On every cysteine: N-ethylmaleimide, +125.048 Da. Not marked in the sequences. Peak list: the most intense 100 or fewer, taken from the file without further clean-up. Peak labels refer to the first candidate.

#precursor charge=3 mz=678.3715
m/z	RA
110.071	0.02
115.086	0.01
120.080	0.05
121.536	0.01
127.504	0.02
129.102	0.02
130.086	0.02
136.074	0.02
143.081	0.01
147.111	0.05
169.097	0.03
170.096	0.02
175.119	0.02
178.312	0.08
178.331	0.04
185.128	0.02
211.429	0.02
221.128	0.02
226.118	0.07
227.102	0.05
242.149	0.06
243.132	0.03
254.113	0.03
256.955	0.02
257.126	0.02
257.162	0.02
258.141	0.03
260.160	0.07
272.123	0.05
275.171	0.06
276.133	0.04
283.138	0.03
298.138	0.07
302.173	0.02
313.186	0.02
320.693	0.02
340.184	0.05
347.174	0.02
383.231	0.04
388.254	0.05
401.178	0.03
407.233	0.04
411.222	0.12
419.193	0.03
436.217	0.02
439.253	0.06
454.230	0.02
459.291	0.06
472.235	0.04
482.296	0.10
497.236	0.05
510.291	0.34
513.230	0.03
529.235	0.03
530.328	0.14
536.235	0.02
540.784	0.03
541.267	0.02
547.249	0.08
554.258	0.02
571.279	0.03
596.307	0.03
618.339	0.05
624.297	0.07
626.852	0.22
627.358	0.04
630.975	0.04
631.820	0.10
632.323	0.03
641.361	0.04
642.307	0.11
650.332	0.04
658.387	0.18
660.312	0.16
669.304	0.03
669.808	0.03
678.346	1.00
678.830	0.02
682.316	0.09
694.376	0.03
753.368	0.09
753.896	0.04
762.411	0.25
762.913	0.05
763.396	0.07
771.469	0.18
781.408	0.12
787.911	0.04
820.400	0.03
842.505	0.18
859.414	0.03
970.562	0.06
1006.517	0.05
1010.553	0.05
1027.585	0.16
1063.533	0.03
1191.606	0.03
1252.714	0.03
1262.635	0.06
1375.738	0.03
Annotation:
- 115.086: internal-AA-CO
- 129.102: y1-H2O
- 130.086: y1-NH3
- 143.081: internal-AA
- 147.111: y1
- 169.097: b2
- 185.128: internal-AL
- 226.118: internal-PQ
- 227.102: internal-PE
- 242.149: internal-LQ
- 243.132: internal-EI
- 254.113: internal-PSS-H2O
- 257.126: internal-GQA
- 257.162: y2-H2O
- 258.141: y2-NH3
- 272.123: internal-PSS
- 275.171: y2
- 283.138: internal-PQG
- 298.138: b3
- 313.186: internal-QAL
- 340.184: internal-PEI
- 383.231: a4
- 388.254: y3
- 411.222: b4
- 439.253: internal-PEIV
- 459.291: y4
- 482.296: a5
- 497.236: internal-PSSPQ
- 510.291: b5
- 530.328: y5
- 554.258: internal-PSSPQG
- 618.339: y12-NH3 2+
- 626.852: y12 2+
- 627.358: y12 2+ M+1
- 641.361: y6-NH3
- 658.387: y6
- 694.376: b7
- 753.896: y15-NH3 2+
- 762.411: y15 2+
- 762.913: y15 2+ M+1
- 763.396: b8-H2O
- 771.469: y7
- 781.408: b8
- 842.505: y8
- 970.562: y9
- 1006.517: b10
- 1010.553: y10-NH3
- 1027.585: y10
- 1063.533: b11
- 1191.606: b12
- 1262.635: b13
Sequence: APEIVPSSPQGQALQAAIQK (prob. 98%)
Precursor error: -1.3 ppm; Bonds covered: 16 of 19; Observed mass: 2032.093 Da; Order taken from the database: A1-P2, P6-S7, P9-Q10

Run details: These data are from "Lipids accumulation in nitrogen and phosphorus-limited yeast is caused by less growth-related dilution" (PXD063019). The study's record names Yarrowia lipolytica and Rhodotorula toruloides. Experimental condition: strain: IFO0880; material: cells; method: label-free data-dependent acquisition, Orbitrap Fusion Lumos. Proteolysis: trypsin. Precursor fragmentation: HCD.